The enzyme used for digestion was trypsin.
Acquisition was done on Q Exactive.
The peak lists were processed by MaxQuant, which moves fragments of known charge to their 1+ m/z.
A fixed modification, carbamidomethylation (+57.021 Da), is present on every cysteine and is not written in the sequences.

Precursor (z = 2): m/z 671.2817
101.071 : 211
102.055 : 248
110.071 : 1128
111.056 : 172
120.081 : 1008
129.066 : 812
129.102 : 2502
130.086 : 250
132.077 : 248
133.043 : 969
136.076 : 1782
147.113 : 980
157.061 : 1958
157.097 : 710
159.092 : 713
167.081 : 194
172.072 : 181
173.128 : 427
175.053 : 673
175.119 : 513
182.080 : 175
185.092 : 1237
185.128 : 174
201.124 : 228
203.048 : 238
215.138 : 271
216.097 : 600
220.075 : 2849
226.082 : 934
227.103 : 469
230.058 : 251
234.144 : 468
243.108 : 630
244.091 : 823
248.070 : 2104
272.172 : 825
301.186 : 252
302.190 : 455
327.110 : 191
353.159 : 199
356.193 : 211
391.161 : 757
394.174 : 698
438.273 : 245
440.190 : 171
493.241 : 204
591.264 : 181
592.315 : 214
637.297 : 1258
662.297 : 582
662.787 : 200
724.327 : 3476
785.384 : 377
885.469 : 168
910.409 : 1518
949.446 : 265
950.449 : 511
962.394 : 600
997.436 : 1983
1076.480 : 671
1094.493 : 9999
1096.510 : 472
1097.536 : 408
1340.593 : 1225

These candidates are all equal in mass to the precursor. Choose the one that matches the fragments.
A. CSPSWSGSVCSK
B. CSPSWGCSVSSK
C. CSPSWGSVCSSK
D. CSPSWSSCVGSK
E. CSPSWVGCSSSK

Chosen: A (CSPSWSGSVCSK). Count of matched b and y ions: 11 for A, 8 for B, 8 for C, 9 for D and 8 for E.

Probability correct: 99%
Fragment assignments: 1094.49 [y(10)] | 724.33 [y(7)] | 220.08 [a(2)] | 129.10 [y(1)-H2O] | 248.07 [b(2)] | 997.44 [y(9)] | 910.41 [y(8)] | 637.30 [y(6)] | 185.09 [int. SP] | 147.11 [y(1)] | 133.04 [a(1)] | 159.09 [imm W] | 157.10 [int. SP-CO] | 394.17 [y(3)] | 1076.48 [y(10)-H2O] | 234.14 [y(2)] | 230.06 [b(2)-H2O] | 130.09 [y(1)-NH3] | 493.24 [y(4)] | 167.08 [int. SP-H2O] | 327.11 [b(3)-H2O] | 591.26 [y(11)²⁺]